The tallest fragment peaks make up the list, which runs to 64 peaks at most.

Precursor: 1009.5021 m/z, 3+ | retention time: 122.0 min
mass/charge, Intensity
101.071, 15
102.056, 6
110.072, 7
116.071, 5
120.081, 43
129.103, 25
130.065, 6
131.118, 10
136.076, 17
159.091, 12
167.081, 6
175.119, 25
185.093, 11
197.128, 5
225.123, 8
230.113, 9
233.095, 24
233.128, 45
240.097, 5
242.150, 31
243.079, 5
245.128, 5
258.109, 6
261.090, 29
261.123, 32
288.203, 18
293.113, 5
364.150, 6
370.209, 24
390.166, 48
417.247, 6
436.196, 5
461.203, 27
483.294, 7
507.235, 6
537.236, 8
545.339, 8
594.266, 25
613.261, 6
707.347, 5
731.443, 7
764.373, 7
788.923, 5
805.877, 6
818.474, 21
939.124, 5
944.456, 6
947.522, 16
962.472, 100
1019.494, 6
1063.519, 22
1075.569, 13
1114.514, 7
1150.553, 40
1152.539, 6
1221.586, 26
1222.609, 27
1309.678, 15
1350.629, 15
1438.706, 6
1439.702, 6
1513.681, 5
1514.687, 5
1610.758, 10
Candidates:
1) IQQLKSEWQSMTQESFQESSVKELR [confident]
Mass error: +1.0 ppm | Backbone bonds with an ion: 13 of 24 | Protein match: SUN domain-containing protein 2 (SUN2, Q9UH99) | Protein positions: 388-412
Annotated peaks: y1 (175.119), y2 (288.203), y3 (417.247), y4 (545.339), y6 (731.443), y7 (818.474), y8 (947.522), y9 (1075.569), y11 (1309.678), y12 (1438.706), b2 (242.150), b3 (370.209), b4 (483.294), b2-NH3 (225.123), int(ESF) (364.150), imm(Q) (101.071), imm(E) (102.056), imm(F) (120.081), imm(W) (159.091), y12 isotope (1439.702)

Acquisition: The sample was obtained from Homo sapiens. Conditions of this sample: material: peripheral blood mononuclear cells; treatment: inflammatory stimulation plus dexamethasone; extract: nuclear proteins; method: Q Exactive LC-MS/MS. Digestion: trypsin. How were the ions fragmented? By HCD.